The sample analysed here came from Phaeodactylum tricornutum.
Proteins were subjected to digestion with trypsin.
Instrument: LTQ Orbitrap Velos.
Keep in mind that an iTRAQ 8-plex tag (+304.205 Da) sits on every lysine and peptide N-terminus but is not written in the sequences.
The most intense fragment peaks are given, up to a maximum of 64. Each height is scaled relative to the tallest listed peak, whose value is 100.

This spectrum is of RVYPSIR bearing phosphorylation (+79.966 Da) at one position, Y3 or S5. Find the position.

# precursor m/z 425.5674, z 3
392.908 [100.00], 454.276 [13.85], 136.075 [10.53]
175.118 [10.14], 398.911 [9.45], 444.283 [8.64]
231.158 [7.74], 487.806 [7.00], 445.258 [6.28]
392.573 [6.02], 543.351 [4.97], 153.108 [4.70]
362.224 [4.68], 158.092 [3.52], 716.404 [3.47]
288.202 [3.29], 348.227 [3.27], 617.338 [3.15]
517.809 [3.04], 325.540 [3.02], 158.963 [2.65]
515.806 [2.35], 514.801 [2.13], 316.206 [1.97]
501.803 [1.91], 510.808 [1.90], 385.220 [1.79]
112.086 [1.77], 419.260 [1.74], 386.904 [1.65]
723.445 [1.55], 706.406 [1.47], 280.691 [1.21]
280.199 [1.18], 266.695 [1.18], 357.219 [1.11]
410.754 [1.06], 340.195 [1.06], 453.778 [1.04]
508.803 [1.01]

Ion(s) b(3)(2+) at 362.224, b(4)(2+) at 410.754 and b(3) at 723.445: match for S5, no match for Y3. S5 carries the modification: RVYPS(+79.97)IR.

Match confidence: 99%
Fragment matches: Imm-R-17 112.086 | Imm-Y 136.075 | y(1)-17 158.092 | y(1) 175.118 | b(1)(2+) 231.158 | b(2)(2+) 280.691 | y(2) 288.202 | y(3)-98 357.219 | b(3)(2+) 362.224 | precursor-98(3+) 392.908 | b(4)(2+) 410.754 | b(5)-98(2+) 445.258 | y(4)-98 454.276 | b(6)-98(2+) 501.803 | b(2)-17 543.351 | y(5)-98 617.338 | b(3)-17 706.406 | y(6)-98 716.404 | b(3) 723.445